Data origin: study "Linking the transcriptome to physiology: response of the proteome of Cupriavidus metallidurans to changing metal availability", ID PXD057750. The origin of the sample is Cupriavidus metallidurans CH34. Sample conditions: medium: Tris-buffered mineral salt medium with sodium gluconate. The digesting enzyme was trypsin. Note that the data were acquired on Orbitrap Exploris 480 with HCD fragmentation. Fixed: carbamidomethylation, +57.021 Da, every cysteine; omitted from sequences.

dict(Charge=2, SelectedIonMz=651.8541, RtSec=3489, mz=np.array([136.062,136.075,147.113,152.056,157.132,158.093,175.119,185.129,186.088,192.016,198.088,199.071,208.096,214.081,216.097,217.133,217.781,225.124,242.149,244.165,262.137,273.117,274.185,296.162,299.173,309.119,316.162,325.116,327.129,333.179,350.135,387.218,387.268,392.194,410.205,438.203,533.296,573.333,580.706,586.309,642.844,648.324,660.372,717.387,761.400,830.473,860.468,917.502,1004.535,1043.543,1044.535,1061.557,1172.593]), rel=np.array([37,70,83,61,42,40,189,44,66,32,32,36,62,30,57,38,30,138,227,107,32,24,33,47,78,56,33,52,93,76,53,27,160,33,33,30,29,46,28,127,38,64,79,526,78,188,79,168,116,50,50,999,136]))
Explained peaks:
1061.56 y11
717.39 y7
242.15 b2
175.12 y1
830.47 y8
917.50 y9
387.27 y3
225.12 b2-NH3
1172.59 y12-NH3
1004.54 y10
660.37 y6
299.17 b3
186.09 int QG
216.10 int GSA
1044.54 y11-NH3
1043.54 y11-H2O
573.33 y5
158.09 y1-NH3
642.84 precursor-H2O++
274.19 y2
198.09 int GSA-H2O
273.12 int QGS
Putative IDs:
#1 LQGSSLGSADLVR	99%
Mods: none | Formula: C54H95N17O20 | Theoretical neutral mass: 1301.6939 Da | Precursor mass error: -0.2 ppm | Source protein: Linear primary-alkylsulfatase (Rmet_2149, Q1LLE8) | Protein's organism: Cupriavidus metallidurans | Observed mass: 1301.694 Da | Stretches of unproven order: L1-Q2, A9-D10